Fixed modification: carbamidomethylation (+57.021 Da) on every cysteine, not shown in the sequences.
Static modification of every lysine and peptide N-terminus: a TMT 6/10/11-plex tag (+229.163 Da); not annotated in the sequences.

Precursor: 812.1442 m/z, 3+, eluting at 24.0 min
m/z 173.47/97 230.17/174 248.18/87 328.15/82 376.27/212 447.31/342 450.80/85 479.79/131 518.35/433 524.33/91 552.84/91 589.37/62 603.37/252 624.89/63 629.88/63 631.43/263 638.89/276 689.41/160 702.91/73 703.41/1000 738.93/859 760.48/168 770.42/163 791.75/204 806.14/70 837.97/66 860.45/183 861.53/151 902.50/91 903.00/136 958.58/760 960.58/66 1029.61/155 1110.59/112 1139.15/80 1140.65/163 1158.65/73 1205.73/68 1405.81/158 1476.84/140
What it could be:
- AKELFGTAEAPTELAAK - 99%
Theoretical neutral mass: 2433.4088 Da
Precursor mass error: +0.8 ppm
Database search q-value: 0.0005
Protein match: U2 small nuclear ribonucleoprotein A' (CTHT_0034680, G0S6F0)
Position in protein: 136-152
Organism: Chaetomium thermophilum
Fragment assignments:
230.17 tag ion
328.15 internal PTE
376.27 y1
447.31 y2
450.80 b4^2
479.79 y7^2
518.35 y3
524.33 b5^2
552.84 b6^2
603.37 b7^2
629.88 b8-H2O^2
631.43 y4
638.89 b8^2
703.41 b9^2
738.93 b10^2
760.48 y5
806.14 prec-H2O^3
837.97 b12^2
861.53 y6
902.50 b13^2
903.00 b13^2 M+1
958.58 y7
1029.61 y8
1140.65 y9-H2O
1158.65 y9
1205.73 b7
1405.81 b9
1476.84 b10

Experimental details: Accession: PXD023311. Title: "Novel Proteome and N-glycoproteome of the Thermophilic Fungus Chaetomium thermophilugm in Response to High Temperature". organism=Thermochaetoides thermophila. Sample conditions: strain: CGMCC 3.17990; material: mycelium; medium: CCM medium; time: 3 days growth; temperature: 30, 50 and 55 °C mixed in one TMT set; fraction: 5. Proteins were cut into peptides with trypsin. Spectra were recorded on Q Exactive Plus using HCD fragmentation.